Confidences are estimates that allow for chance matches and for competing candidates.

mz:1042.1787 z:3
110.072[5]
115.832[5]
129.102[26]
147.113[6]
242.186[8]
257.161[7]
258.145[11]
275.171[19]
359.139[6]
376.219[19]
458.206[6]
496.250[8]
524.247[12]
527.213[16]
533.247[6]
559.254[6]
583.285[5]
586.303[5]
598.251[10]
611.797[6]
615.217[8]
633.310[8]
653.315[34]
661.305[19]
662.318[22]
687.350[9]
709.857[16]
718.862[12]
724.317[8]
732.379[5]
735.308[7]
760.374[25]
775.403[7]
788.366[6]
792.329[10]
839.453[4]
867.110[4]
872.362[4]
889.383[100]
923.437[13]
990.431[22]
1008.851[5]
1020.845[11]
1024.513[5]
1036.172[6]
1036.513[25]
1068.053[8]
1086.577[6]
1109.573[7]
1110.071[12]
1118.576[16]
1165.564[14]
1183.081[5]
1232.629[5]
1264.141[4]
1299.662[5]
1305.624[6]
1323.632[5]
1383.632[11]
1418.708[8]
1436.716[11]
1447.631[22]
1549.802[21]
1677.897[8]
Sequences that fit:
#1 ALSDHHVYLEGTLLKPNM[Oxidation]VTPGHAC[Trioxidation]TQK (80%)
#2 ALSDHHVYLEGTLLKP[Oxidation]NMVTPGHAC[Trioxidation]TQK (10%)
Same sequence; the site is what is uncertain.
Matched peaks for the leading candidate: y8 at 889.383 | b12-H2O^2 at 653.315 | y1-H2O at 129.102 | b7 at 760.374 | b9 at 1036.513 | y9 at 990.431 | b12^2 at 662.318 | y13 at 1447.631 | b14 at 1549.802 | y3 at 376.219 | y2 at 275.171 | b6 at 661.305 | b13-H2O^2 at 709.857 | b20^2 at 1118.576 | y4 at 527.213 | b10 at 1165.564 | b8 at 923.437 | b13^2 at 718.862 | b5 at 524.247 | b20-NH3^2 at 1110.071 | y2-NH3 at 258.145 | b13 at 1436.716 | precursor-CH4SO^3 at 1020.845 | y13-CH4SO at 1383.632 | y7 at 792.329 | y5 at 598.251 | a5 at 496.250 | LK internal at 242.186 | b15 at 1677.897 | b19^2 at 1068.053 | y13^2 at 724.317 | PGHAC[Trioxidation]T internal at 615.217 | b13-H2O at 1418.708 | a6 at 633.310 | y6 at 735.308 | b14^2 at 775.403 | y2-H2O at 257.161 | b20-H2O^2 at 1109.573 | b12-H2O at 1305.624 | precursor-H2O^3 at 1036.172 | PNM[Oxidation]V internal at 458.206 | y14^2 at 788.366 | y1 at 147.113 | b11^2 at 611.797 | PNM[Oxidation]VT internal at 559.254 | PNM[Oxidation] internal at 359.139 | b24^2 at 1299.662 | b12 at 1323.632 | y21^2 at 1183.081 | imm. H at 110.072 | a7 at 732.379 | b10^2 at 583.285 | b23^2 at 1264.141 | b15^2 at 839.453 | y8-NH3 at 872.362

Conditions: The sample was prepared from Mus musculus. Recorded for this sample: strain: T. gondii ME49 expressing GFP and luciferase; material: bone marrow-derived dendritic cells; treatment: Toxoplasma gondii infection; time: 2 h post-infection. The proteins underwent trypsin digestion. Recorded with HCD fragmentation (instrument: Q Exactive HF).